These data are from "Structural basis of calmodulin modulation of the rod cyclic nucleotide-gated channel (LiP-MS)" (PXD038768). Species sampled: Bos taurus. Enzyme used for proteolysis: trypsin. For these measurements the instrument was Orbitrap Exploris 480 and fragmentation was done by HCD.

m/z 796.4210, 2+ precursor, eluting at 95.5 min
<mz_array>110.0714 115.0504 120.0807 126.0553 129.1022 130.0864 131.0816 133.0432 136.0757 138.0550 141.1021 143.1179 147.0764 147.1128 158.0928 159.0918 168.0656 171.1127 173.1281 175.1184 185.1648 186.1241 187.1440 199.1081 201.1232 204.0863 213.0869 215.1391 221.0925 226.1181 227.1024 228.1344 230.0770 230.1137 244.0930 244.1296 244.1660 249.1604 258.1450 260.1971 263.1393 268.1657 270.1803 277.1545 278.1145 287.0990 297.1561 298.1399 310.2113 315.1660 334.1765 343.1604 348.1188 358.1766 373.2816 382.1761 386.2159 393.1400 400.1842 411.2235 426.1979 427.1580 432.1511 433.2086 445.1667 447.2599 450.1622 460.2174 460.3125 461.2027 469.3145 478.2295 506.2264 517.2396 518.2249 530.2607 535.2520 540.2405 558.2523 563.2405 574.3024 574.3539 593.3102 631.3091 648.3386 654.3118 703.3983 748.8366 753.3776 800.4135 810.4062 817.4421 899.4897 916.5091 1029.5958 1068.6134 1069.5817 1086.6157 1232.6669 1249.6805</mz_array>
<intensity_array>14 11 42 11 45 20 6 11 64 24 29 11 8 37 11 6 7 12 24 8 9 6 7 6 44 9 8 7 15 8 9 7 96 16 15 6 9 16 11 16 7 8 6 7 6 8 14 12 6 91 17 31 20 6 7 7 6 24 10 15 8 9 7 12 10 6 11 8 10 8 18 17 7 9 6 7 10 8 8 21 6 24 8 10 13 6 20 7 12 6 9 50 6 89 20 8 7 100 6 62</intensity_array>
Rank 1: GGDIYGIVNENSLIK (99%)
Mods: none
Chemical formula: C70H114N18O24
Error: +1.3 ppm
Protein: V-type proton ATPase catalytic subunit A (ATP6V1A, P31404)
Position in protein: 149-163
Termini: one end was not made by the enzyme
Identified fragments: 115.0504 (b(2)), 129.1022 (y(1)-H2O), 130.0864 (y(1)-NH3), 136.0757 (imm. Y), 143.1179 (int GI-CO), 147.1128 (y(1)), 171.1127 (int GI), 173.1281 (int SL-CO), 201.1232 (int SL), 221.0925 (int YG), 230.0770 (b(3)), 244.0930 (int NE), 249.1604 (int IY-CO), 260.1971 (y(2)), 270.1803 (int GIV), 277.1545 (int IY), 315.1660 (a(4)), 334.1765 (int IYG), 343.1604 (b(4)), 373.2816 (y(3)), 445.1667 (int NENS), 447.2599 (int IYGI), 460.3125 (y(4)), 478.2295 (a(5)), 506.2264 (b(5)), 535.2520 (a(6)), 563.2405 (b(6)), 574.3539 (y(5)), 703.3983 (y(6)), 800.4135 (y(7)-NH3), 817.4421 (y(7)), 899.4897 (y(8)-NH3), 916.5091 (y(8)), 1029.5958 (y(9)), 1068.6134 (y(10)-H2O), 1069.5817 (y(10)-NH3), 1086.6157 (y(10)), 1249.6805 (y(11))